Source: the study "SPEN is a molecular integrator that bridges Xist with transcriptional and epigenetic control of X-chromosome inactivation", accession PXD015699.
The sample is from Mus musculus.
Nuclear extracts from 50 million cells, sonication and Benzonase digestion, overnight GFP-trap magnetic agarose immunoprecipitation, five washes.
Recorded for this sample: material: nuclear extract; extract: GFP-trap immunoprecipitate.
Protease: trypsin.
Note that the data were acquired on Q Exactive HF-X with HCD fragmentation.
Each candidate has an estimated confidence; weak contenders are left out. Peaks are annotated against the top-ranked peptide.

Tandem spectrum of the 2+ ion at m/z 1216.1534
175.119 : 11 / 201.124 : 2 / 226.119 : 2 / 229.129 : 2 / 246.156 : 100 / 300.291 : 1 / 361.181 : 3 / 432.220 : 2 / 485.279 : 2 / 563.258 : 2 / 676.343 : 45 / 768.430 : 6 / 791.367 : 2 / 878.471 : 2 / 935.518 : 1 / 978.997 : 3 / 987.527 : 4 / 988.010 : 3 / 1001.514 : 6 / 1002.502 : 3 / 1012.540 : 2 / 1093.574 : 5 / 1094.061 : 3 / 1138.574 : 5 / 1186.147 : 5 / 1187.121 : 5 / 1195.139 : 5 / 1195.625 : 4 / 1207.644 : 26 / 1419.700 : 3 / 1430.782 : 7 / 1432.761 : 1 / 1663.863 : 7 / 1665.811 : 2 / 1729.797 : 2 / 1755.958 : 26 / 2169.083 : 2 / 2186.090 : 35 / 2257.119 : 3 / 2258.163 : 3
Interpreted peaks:
| m/z | ion |
|---|---|
| 175.119 | y1 |
| 246.156 | y2 |
| 361.181 | y3 |
| 432.220 | y4 |
| 563.258 | y5 |
| 676.343 | y6 |
| 791.367 | y7 |
| 1001.514 | y9 |
| 1138.574 | y10 |
| 1663.863 | y15 |
| 987.527 | y18^2 |
| 201.124 | b2 |
| 768.430 | b8 |
| 1012.540 | b10 |
| 1430.782 | b14 |
| 1755.958 | b17 |
| 878.471 | b17^2 |
| 1093.574 | b21^2 |
| 229.129 | y2-NH3 |
| 978.997 | y18-NH3^2 |
| 2169.083 | b21-NH3 |
| 1207.644 | precursor-NH3^2 |
Peptide: SIIGSPGRPFPALHPLDIMADAR
Assignment confidence: 0.99
Elemental formula: C109H175N31O30S | Precursor mass error: +3.3 ppm | Cleavages seen: 13 of 22 | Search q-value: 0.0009 | Source protein: Nuclear receptor corepressor 2 (Ncor2, Q9WU42) | Measured neutral mass: 2430.292 Da | Stretches of unproven order: S1-I2, I3-S5, P6-R8, P9-F10, P11-L13, P15-L16